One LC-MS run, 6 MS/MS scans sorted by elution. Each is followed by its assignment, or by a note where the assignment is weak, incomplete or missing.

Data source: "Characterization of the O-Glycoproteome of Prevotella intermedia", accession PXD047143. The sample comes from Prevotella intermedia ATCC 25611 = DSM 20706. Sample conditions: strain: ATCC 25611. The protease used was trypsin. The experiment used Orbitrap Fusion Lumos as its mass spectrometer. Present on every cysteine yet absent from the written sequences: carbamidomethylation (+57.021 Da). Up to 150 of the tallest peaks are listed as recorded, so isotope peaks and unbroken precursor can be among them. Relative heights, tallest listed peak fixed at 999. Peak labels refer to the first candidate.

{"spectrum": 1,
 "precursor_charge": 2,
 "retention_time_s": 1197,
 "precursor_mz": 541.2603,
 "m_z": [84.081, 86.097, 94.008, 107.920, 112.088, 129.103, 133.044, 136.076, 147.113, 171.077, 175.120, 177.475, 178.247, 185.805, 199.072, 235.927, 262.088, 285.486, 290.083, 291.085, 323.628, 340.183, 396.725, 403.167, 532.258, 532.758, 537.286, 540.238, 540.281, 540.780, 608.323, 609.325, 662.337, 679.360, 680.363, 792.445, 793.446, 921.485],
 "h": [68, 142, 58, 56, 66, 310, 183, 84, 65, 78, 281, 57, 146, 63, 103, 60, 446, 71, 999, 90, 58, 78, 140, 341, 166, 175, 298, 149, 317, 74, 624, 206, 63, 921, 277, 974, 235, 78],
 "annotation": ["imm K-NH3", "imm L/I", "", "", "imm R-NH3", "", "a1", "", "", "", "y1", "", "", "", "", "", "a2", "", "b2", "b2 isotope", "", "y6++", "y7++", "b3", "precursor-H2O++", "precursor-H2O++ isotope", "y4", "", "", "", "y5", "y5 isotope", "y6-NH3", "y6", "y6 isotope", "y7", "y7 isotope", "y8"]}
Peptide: CELAAAM(diox)KR - fairly confident, 90%
PTMs: dioxidation on M7
From protein: Lysozyme C (LYZ, P00698)
Position in protein: 24-32
Precursor neutral mass: 1080.506 Da

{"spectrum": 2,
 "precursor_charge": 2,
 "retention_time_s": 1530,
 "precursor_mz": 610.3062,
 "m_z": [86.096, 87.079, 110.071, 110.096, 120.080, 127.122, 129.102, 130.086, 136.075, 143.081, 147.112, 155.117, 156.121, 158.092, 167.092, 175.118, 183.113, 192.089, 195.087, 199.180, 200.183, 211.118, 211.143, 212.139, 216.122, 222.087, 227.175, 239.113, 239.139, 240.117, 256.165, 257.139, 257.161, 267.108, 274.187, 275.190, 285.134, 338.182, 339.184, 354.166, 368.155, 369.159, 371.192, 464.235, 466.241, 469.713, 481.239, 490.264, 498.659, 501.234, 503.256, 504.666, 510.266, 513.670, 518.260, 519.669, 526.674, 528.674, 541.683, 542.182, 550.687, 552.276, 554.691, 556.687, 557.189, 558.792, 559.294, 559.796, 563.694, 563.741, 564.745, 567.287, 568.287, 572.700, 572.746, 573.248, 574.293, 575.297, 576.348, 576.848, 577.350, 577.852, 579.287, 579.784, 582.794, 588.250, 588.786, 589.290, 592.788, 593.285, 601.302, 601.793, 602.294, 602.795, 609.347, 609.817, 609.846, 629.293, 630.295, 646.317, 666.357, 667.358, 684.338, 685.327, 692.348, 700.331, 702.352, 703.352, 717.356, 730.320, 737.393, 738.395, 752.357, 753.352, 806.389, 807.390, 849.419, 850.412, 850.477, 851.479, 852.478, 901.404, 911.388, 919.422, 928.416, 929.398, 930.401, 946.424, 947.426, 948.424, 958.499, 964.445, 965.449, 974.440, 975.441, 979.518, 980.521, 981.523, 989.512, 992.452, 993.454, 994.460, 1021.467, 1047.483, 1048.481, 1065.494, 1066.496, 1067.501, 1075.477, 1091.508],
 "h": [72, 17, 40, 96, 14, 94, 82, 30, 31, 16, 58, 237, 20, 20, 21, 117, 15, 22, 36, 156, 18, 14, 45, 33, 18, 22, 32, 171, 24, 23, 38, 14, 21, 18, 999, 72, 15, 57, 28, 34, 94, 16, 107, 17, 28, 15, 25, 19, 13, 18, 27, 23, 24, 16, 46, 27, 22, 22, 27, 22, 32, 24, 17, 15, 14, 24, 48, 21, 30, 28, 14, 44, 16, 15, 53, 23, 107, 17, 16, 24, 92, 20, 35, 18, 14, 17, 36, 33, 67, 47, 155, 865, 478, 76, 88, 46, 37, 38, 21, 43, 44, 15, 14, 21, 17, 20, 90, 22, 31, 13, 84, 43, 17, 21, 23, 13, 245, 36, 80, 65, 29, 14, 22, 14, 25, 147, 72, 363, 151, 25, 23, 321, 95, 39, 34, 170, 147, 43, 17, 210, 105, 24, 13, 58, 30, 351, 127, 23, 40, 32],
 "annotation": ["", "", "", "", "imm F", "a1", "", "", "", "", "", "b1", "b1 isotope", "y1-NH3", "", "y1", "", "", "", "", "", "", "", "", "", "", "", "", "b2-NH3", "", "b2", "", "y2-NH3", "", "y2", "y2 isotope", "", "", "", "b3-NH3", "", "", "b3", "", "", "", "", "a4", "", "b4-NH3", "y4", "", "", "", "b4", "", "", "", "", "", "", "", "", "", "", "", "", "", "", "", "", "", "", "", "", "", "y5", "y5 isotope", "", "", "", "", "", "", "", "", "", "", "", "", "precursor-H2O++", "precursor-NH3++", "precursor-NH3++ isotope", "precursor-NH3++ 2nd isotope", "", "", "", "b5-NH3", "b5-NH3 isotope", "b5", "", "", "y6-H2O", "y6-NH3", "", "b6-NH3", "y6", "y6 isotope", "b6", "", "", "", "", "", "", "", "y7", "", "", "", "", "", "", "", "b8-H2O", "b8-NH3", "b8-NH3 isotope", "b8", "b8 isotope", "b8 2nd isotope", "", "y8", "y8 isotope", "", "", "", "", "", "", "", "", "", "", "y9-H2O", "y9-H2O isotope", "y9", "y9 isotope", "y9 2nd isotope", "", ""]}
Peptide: (+26)-KTDFQANDVR - fairly confident, 90%
PTMs: an acetaldehyde adduct on the N-terminus
Precursor neutral mass: 1218.598 Da

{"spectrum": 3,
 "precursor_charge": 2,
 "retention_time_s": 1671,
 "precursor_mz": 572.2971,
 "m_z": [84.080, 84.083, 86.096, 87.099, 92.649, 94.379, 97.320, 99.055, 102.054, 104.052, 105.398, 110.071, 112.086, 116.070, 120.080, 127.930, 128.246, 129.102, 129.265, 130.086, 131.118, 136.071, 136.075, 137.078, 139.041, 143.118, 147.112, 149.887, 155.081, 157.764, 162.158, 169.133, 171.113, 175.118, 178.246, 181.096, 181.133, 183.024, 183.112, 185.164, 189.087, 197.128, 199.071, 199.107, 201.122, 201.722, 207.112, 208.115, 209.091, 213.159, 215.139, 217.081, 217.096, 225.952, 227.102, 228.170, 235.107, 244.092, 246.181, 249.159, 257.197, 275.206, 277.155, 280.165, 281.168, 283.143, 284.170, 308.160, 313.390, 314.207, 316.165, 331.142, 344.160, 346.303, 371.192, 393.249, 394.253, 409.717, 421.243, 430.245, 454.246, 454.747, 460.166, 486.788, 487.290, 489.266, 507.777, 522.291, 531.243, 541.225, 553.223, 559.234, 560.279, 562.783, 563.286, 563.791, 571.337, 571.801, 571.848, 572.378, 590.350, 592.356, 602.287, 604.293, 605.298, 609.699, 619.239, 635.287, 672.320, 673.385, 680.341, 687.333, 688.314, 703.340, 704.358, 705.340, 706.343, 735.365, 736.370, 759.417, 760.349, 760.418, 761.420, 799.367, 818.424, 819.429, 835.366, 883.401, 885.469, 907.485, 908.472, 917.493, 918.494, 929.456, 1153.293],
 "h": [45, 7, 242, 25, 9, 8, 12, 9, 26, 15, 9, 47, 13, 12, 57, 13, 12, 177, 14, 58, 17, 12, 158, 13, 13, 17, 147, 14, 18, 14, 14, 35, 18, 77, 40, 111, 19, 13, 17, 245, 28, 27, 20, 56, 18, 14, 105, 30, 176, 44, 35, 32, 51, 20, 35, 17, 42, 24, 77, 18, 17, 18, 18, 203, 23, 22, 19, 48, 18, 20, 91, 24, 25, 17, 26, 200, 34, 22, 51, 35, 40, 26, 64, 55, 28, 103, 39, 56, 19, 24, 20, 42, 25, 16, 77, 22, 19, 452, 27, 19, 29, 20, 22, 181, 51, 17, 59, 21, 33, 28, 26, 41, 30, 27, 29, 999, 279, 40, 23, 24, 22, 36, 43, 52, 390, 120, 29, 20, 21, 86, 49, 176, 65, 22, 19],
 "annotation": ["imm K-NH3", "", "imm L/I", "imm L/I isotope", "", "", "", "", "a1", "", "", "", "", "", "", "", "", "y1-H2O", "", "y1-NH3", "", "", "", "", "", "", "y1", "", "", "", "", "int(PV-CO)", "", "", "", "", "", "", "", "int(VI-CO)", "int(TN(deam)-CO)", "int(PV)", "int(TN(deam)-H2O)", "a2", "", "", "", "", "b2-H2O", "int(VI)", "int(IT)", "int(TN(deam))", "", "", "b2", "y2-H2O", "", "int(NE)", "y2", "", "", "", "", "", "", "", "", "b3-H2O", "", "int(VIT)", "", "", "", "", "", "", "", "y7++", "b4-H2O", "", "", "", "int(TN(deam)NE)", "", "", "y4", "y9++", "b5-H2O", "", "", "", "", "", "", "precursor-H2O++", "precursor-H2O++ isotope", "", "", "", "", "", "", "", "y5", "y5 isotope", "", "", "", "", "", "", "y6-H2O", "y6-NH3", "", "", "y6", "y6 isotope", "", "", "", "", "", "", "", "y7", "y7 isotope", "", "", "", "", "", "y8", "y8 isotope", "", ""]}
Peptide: EPVITN(deam)NEVK - fairly confident, 95%
PTMs: deamidation on N6
Precursor neutral mass: 1142.580 Da

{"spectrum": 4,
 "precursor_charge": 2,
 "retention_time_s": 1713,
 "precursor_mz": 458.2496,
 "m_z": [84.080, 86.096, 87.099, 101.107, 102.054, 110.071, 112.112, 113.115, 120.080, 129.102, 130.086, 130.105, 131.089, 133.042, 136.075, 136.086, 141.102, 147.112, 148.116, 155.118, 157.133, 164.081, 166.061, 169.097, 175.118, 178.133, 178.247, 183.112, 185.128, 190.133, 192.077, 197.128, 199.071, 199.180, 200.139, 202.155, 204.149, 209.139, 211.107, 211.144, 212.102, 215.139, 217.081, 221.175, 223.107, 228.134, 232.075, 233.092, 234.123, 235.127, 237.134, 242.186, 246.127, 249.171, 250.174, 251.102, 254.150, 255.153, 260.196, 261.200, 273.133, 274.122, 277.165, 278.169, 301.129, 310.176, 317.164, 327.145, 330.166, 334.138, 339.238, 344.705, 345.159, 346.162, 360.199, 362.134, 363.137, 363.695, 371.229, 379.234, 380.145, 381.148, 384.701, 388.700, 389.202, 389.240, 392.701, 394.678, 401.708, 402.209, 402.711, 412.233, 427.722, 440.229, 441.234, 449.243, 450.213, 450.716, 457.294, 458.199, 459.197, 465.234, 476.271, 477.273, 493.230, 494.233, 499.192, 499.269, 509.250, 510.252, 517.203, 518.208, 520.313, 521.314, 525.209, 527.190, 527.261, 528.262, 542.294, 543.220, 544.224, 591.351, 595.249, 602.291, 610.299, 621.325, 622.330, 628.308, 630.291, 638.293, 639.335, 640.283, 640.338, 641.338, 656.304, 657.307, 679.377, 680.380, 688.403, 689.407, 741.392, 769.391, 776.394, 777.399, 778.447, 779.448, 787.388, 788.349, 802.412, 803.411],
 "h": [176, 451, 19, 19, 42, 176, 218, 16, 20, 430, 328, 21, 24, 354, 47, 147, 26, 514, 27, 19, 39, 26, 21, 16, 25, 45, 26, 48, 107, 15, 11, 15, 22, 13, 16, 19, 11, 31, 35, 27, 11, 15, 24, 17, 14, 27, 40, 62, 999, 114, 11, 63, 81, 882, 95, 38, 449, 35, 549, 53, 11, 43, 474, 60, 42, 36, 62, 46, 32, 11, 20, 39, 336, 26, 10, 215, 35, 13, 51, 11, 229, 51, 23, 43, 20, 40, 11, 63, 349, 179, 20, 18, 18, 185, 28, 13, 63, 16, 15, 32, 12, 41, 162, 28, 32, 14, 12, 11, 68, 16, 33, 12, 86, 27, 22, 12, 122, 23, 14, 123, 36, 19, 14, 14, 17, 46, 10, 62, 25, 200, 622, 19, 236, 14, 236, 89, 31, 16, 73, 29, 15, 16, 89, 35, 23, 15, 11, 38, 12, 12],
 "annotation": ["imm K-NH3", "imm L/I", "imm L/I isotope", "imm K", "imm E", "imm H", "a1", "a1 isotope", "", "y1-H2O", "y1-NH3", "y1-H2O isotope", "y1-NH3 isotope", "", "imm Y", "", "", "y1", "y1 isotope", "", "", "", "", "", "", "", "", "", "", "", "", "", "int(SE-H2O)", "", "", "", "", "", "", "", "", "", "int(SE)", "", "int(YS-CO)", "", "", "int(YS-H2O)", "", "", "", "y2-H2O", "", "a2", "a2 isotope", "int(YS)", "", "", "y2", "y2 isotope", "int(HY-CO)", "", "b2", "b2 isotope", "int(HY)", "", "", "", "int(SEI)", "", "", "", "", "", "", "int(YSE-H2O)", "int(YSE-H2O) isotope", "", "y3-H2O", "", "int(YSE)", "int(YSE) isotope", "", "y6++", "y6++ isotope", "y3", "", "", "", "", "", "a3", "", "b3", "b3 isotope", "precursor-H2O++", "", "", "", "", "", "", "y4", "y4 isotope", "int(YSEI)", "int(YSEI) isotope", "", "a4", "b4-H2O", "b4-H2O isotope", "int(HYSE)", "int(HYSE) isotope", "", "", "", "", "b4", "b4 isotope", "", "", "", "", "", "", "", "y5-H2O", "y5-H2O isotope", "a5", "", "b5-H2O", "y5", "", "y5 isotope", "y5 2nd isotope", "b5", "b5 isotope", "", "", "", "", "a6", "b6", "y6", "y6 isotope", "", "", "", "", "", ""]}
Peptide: (+26)-IHYSEIK - fairly confident, 90%
PTMs: an acetaldehyde adduct on the N-terminus
Precursor neutral mass: 914.485 Da

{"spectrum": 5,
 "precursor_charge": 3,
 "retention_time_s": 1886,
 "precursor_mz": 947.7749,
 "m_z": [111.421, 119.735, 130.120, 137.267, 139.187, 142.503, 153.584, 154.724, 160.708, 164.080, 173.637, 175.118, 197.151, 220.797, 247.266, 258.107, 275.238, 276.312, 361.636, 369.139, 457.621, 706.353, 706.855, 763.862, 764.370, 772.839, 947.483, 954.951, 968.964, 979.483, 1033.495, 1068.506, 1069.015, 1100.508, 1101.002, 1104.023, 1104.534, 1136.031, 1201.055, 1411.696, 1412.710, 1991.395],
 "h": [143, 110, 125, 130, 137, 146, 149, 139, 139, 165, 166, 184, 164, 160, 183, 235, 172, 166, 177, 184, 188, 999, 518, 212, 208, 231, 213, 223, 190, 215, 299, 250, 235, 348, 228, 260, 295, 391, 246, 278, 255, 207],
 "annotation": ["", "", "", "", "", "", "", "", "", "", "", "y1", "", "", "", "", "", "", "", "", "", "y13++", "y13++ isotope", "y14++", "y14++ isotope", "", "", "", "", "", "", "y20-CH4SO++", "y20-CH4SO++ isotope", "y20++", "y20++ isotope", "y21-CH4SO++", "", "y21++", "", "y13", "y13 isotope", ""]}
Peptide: LAEQEAAQQM(ox)AQN(deam)GGINADNDNPLRR - tentative, 60%
Precursor neutral mass: 2840.303 Da

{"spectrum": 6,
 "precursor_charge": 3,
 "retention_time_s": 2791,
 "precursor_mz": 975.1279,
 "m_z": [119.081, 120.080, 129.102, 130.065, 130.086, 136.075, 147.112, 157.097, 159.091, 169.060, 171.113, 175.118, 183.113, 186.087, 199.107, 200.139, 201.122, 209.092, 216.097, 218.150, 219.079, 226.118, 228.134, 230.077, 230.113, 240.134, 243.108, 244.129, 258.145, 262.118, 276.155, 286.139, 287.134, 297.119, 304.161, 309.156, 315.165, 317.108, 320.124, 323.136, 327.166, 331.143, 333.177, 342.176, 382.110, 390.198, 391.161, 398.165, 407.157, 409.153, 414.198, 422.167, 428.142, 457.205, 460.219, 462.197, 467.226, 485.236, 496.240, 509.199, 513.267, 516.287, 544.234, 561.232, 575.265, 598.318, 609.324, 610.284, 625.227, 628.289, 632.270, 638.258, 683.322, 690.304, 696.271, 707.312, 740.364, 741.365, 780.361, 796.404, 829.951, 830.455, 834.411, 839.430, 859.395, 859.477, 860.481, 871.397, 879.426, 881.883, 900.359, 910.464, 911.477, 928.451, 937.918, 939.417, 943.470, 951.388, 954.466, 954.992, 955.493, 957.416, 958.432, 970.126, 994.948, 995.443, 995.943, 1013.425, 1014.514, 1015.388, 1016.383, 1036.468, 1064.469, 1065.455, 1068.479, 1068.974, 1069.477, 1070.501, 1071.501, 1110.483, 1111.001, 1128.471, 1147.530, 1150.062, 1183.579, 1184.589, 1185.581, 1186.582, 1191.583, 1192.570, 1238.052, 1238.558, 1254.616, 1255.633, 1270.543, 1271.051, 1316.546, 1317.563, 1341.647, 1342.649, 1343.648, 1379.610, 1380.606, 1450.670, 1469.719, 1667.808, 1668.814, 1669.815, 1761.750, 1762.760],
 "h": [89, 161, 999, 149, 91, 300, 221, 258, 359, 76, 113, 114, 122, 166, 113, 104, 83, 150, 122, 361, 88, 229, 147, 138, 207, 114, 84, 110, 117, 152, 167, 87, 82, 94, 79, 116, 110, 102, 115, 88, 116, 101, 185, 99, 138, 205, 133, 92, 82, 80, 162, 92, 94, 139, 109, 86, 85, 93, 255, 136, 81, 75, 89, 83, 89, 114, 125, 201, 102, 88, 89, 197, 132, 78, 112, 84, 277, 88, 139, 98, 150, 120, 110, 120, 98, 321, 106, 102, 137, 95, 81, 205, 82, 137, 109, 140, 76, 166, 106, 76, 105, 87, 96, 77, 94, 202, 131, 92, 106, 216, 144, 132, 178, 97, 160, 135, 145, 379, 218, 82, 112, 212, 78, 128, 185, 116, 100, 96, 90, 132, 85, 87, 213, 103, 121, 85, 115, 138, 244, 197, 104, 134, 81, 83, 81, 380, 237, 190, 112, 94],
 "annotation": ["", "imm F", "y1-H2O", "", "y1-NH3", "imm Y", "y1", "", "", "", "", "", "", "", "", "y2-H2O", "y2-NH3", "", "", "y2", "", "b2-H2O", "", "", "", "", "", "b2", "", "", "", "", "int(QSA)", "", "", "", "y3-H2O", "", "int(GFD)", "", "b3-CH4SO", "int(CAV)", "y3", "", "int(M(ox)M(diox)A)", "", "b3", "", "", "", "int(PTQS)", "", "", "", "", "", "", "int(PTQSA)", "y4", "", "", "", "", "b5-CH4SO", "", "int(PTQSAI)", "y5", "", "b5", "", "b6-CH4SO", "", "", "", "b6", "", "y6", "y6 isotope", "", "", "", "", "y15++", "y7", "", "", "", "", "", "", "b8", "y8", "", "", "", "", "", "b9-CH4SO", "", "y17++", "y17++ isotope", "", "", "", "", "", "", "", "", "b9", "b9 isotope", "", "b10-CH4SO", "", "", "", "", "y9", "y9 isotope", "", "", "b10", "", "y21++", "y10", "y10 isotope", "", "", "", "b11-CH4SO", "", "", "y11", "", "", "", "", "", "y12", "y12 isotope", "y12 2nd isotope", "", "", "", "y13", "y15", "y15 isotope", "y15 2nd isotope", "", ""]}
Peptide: DKM(ox)M(diox)AAGFDIKPTQSAICAVMLYDAK - fairly confident, 90%
PTMs: oxidation on M3 and dioxidation on M4
From protein: 2-amino-3-ketobutyrate coenzyme A ligase (kbl, A0A2G9II59)
Position in protein: 308-333
Precursor neutral mass: 2922.362 Da